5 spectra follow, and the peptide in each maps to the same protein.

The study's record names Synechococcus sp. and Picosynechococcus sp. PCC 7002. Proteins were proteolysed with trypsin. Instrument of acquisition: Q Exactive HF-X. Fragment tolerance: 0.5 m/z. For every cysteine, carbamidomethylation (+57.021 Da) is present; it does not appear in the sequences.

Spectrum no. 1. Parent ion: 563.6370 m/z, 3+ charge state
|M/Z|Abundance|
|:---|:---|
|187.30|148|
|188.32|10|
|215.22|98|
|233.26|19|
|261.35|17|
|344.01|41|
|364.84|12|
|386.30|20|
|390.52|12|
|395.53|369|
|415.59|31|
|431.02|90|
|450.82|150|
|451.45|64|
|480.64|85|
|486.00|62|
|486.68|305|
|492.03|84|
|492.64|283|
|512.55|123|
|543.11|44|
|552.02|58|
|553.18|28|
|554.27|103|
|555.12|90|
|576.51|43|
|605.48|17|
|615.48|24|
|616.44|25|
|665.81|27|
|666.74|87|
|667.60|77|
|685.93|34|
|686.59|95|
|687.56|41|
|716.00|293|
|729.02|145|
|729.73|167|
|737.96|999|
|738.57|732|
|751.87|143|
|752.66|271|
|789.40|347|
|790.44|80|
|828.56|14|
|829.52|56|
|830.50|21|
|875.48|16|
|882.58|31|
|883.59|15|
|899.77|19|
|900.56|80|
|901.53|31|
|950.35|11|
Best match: TIPLLQYAPSSQNTR - secure, 99%
Marked peaks: 187.30 = a2 | 215.22 = b2 | 395.53 = y7++ | 415.59 = b7++ | 431.02 = y8++ | 450.82 = b8++ | 512.55 = y9++ | 543.11 = b10++ | 576.51 = y10++ | 729.02 = y13-H2O++ | 737.96 = y13++ | 789.40 = y7 | 790.44 = y7 isotope | 829.52 = b7 | 830.50 = b7 isotope | 882.58 = b8-H2O | 900.56 = b8 | 901.53 = b8 isotope

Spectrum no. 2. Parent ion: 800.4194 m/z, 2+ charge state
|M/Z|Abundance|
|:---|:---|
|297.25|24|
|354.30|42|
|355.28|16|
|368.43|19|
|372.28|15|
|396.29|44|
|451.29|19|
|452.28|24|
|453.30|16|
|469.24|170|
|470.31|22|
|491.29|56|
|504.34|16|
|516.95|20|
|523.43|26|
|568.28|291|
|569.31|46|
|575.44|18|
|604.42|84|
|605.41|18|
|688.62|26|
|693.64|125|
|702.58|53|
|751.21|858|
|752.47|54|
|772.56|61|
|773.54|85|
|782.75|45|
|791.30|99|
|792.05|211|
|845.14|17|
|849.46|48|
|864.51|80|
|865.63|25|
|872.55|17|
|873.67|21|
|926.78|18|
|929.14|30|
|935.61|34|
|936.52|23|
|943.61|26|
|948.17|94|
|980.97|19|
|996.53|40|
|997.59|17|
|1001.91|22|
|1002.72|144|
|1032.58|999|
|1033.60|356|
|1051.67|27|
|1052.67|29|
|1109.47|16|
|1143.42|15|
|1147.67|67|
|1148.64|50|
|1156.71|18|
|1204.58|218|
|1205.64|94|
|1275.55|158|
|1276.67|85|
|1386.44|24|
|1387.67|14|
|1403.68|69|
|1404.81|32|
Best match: VPQAGDPALFLNMAR - secure, 99%
Marked peaks: 297.25 = a3 | 396.29 = b4 | 491.29 = y4 | 568.28 = b6 | 569.31 = b6 isotope | 604.42 = y5 | 605.41 = y5 isotope | 693.64 = y13-H2O++ | 702.58 = y13++ | 751.21 = y14++ or y6 | 791.30 = precursor-H2O++ | 849.46 = b9 | 864.51 = y7 | 865.63 = y7 isotope | 935.61 = y8 | 936.52 = y8 isotope | 996.53 = b10 | 997.59 = b10 isotope | 1032.58 = y9 | 1033.60 = y9 isotope | 1147.67 = y10 | 1148.64 = y10 isotope | 1204.58 = y11 | 1275.55 = y12 | 1276.67 = y12 isotope | 1403.68 = y13 | 1404.81 = y13 isotope

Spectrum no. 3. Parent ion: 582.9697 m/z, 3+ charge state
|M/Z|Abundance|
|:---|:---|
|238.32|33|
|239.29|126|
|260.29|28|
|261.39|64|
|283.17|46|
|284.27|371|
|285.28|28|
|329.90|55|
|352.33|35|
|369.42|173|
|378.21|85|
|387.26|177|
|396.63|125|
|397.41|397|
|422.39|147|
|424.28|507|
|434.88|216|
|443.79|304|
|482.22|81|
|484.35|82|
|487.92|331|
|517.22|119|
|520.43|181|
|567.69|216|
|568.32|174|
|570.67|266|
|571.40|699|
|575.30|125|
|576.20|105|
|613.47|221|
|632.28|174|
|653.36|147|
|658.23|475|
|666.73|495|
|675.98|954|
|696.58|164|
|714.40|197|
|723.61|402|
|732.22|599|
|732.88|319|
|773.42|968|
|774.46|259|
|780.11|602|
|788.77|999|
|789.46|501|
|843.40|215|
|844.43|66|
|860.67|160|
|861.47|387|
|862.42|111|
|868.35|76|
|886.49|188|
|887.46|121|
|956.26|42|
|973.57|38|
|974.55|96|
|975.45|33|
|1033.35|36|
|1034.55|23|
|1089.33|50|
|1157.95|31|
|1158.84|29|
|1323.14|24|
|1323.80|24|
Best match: GLLLSETFIDSFYNK - secure, 99%
Marked peaks: 261.39 = y2 | 284.27 = b3 | 329.90 = y5++ | 369.42 = a4 | 387.26 = y6++ | 397.41 = b4 | 422.39 = b8-H2O++ | 424.28 = y3 | 434.88 = y7-H2O++ | 443.79 = y7++ | 484.35 = b5 | 487.92 = b9++ | 517.22 = y8++ | 567.69 = y9++ | 571.40 = y4 | 613.47 = b6 | 632.28 = y10++ | 653.36 = b12-H2O++ | 658.23 = y5 | 675.98 = y11++ | 714.40 = b7 | 732.22 = y12++ | 773.42 = y6 | 774.46 = y6 isotope | 780.11 = y13-H2O++ | 788.77 = y13++ | 861.47 = b8 | 862.42 = b8 isotope | 886.49 = y7 | 887.46 = y7 isotope | 974.55 = b9 | 975.45 = b9 isotope | 1323.80 = b12

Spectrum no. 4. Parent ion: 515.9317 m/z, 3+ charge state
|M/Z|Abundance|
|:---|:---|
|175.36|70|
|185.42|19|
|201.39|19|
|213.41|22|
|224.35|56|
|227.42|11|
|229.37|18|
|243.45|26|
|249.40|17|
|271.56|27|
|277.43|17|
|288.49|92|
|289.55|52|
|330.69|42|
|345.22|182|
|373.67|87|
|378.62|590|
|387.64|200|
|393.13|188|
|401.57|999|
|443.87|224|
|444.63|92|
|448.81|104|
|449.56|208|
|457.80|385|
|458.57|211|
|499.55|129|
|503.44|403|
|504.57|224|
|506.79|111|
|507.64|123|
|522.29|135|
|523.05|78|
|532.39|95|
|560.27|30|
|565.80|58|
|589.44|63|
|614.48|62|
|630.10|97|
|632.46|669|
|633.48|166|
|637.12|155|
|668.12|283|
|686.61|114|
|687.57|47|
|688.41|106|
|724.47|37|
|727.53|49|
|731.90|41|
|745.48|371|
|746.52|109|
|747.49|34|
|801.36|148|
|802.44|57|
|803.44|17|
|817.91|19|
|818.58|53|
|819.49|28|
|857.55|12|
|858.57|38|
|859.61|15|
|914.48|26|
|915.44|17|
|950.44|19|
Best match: CDRQQLLESQLR - secure, 99%
Marked peaks: 175.36 = y1 | 373.67 = y6++ | 401.57 = b6++ | 448.81 = b7-H2O++ | 457.80 = b7++ | 503.44 = y4 | 522.29 = b8++ | 560.27 = b4 | 565.80 = b9++ | 614.48 = y5-H2O | 630.10 = b10++ | 632.46 = y5 | 633.48 = y5 isotope | 686.61 = b11++ | 688.41 = b5 | 727.53 = y6-H2O | 745.48 = y6 | 746.52 = y6 isotope | 801.36 = b6 | 802.44 = b6 isotope | 858.57 = y7 | 859.61 = y7 isotope | 914.48 = b7 | 915.44 = b7 isotope

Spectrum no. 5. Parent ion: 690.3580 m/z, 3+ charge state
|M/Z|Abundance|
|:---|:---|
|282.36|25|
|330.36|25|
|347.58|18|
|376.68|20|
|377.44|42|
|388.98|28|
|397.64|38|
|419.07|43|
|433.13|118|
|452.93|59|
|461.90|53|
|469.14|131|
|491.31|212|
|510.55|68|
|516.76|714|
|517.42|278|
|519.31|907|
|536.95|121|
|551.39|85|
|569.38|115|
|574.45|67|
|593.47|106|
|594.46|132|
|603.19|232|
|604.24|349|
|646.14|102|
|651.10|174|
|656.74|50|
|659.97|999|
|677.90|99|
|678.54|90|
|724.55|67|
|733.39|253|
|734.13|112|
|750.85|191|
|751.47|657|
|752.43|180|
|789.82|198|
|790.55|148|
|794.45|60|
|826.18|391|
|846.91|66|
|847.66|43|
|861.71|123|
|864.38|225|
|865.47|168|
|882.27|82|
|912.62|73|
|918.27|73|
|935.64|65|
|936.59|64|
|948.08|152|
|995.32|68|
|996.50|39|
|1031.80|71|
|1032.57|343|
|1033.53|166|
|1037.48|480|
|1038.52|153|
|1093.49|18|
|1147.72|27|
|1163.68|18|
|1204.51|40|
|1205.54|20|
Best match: TPDRVPQAGDPALFLNMAR - secure, 99%
Marked peaks: 397.64 = b7++ | 433.13 = b8++ or y7++ | 461.90 = b9++ | 491.31 = y4 | 516.76 = y9++ | 519.31 = b10++ | 551.39 = b5-H2O | 569.38 = b5 | 574.45 = y10++ | 603.19 = y11++ or b12++ | 604.24 = y5 | 659.97 = b13++ | 724.55 = b14-H2O++ | 733.39 = b14++ or y6-H2O | 750.85 = y14++ | 751.47 = y6 | 752.43 = y6 isotope | 789.82 = b15++ | 794.45 = b7 | 846.91 = b16++ | 864.38 = y7 | 912.62 = b17++ | 935.64 = y8 | 948.08 = b18++ | 1032.57 = y9 | 1033.53 = y9 isotope | 1037.48 = b10 | 1038.52 = b10 isotope | 1147.72 = y10 | 1204.51 = y11

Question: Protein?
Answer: Phycobilisome rod-core linker polypeptide CpcG (cpcG, Q05238, Picosynechococcus sp.).

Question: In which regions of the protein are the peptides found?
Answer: TIPLLQYAPSSQNTR (2-16), CDRQQLLESQLR (60-71), GLLLSETFIDSFYNK (83-97), TPDRVPQAGDPALFLNMAR (205-223), VPQAGDPALFLNMAR (209-223).

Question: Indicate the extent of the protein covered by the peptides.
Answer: 25%, that is 61 of 248 residues.